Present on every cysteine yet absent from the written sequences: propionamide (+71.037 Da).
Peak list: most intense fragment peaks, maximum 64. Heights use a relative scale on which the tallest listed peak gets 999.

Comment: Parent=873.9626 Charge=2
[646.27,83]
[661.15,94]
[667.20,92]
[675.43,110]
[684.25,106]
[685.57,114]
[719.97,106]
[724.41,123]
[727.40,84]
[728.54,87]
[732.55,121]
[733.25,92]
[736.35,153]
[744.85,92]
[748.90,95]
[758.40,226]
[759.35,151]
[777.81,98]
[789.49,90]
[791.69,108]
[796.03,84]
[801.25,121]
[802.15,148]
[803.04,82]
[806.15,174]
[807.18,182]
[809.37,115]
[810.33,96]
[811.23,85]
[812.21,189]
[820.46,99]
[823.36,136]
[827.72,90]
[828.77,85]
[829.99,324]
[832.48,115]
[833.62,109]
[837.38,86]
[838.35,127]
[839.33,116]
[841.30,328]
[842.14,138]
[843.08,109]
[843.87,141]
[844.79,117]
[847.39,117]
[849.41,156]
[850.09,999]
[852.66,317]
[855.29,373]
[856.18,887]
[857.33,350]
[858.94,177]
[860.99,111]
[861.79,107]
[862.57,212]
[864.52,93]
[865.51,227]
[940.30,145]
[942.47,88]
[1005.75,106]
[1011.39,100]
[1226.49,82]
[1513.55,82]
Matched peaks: 667.20 -> b6-NH3, 684.25 -> b6, 736.35 -> y6, 807.18 -> y7, 812.21 -> b7, 940.30 -> b8, 1011.39 -> b9, 1226.49 -> b11, 1513.55 -> b13
Interpretation: SRDLLVQQASQCLSK (near certain, 99%)
Monoisotopic mass: 1745.9094 Da
Bonds covered: 6 of 14
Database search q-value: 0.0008
Protein match: Heterogeneous nuclear ribonucleoprotein U-like protein 2 (Hnrnpul2, Q00PI9)
Protein positions: 505-519
Organism: Mus musculus
Precursor neutral mass: 1745.911 Da
Residues whose order the peaks leave open: S1-V6, S10-Q11, C12-L13, S14-K15

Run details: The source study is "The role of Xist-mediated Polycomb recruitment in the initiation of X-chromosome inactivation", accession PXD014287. Species of origin: Mus musculus. Experimental condition: strain: male embryonic stem cells, Xist-TetOP; material: differentiating embryonic stem cells; treatment: doxycycline (Xist induction); dose: 1.5 µg/ml; time: day 3 of differentiation; medium: LIF withdrawal differentiation medium (DMEM, 10% FBS); extract: Xist ChIRP pull-down, SDS-PAGE separated. Digestion protease: trypsin. Source instrument: LTQ Orbitrap Velos. Low-resolution MS/MS; allow 0.5 m/z on fragment masses.